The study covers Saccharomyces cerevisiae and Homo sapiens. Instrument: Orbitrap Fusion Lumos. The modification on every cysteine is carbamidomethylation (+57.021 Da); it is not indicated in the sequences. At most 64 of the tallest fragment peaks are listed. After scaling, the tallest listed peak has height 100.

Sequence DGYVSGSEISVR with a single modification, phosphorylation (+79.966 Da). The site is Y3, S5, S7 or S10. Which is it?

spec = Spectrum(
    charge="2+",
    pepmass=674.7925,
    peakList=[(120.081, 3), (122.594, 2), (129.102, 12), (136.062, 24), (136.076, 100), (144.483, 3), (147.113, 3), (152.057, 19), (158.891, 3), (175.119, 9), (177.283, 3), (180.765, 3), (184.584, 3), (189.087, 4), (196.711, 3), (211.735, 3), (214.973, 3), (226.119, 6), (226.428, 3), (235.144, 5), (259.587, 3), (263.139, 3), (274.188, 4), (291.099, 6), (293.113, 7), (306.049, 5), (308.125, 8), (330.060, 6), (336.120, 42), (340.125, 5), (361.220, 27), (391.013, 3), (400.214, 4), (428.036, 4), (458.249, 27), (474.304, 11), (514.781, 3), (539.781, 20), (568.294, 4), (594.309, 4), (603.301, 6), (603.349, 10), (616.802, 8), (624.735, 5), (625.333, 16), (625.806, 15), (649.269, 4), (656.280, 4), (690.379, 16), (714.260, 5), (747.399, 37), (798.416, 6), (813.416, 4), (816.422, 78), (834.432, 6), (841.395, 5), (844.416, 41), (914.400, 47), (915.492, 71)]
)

The site that agrees with b3 at 336.120 and y8 at 914.400 is S5 and not Y3. Ion(s) y6 at 690.379 and y7 at 747.399: match for S5, no match for S7. S5 accounts for y3 at 361.220, y6 at 690.379 and y7 at 747.399, which S10 cannot do. The peptide is DGYVS(+79.97)GSEISVR; the site is S5.

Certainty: very strong, 99%
Fragment annotation: y1 at 175.12; y2 at 274.19; y3 at 361.22; y4 at 474.30; y5 at 603.35; y6 at 690.38; y7 at 747.40; y8 at 914.40; b3 at 336.12; y8-H3PO4 at 816.42; y9-H3PO4 at 915.49; y9-H3PO4 2+ at 458.25; y10-H3PO4 2+ at 539.78; y11-H3PO4 2+ at 568.29; a3 at 308.13; p-H3PO4 2+ at 625.81; internal-YV-CO at 235.14; internal-YV at 263.14; immonium Y at 136.08